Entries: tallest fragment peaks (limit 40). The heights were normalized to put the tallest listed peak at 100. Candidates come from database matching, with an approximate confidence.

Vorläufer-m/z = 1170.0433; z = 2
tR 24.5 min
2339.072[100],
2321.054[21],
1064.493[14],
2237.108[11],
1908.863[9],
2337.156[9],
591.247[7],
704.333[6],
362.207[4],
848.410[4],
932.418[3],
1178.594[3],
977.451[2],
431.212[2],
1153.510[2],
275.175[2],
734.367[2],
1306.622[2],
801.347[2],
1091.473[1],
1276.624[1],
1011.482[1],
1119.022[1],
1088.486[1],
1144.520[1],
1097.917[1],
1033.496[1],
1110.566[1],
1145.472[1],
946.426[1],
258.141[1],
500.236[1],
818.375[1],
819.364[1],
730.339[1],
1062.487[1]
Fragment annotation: {"2339.072": "p", "1064.493": "y10", "1908.863": "y17", "591.247": "b5", "704.333": "b6", "362.207": "y3", "848.410": "y8", "932.418": "b8", "977.451": "y9", "431.212": "b4", "275.175": "y2", "734.367": "y7", "1306.622": "y12", "801.347": "b7-NH3", "1011.482": "y18²⁺", "1145.472": "b10-NH3", "946.426": "y17-NH3²⁺", "258.141": "y2-NH3", "818.375": "b7"}
Putative peptide: TDTLC(cam)LNNTEISENGSDLSQK (prob. 0.99)
Modified residues: carbamidomethylation on C5 | Formula: C93H155N27O41S | Theoretical neutral mass: 2338.0594 Da | Error: +5.4 ppm | Intensity explained: 73% | Bonds covered: 13 of 20 | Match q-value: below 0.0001 | Source protein: Ankycorbin (Rai14, Q9EP71) | Residues: 465-485 | Observed mass: 2338.072 Da

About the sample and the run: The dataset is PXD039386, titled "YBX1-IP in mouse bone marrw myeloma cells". Biological source: Mus musculus. Recorded for this sample: material: bone marrow myeloma cells; treatment: immunoprecipitation with anti-YBX1 antibody; extract: YBX1 immunoprecipitate, in-gel trypsin digest. Digestion protease: trypsin. Instrument: Q Exactive HF (fragmentation by CID).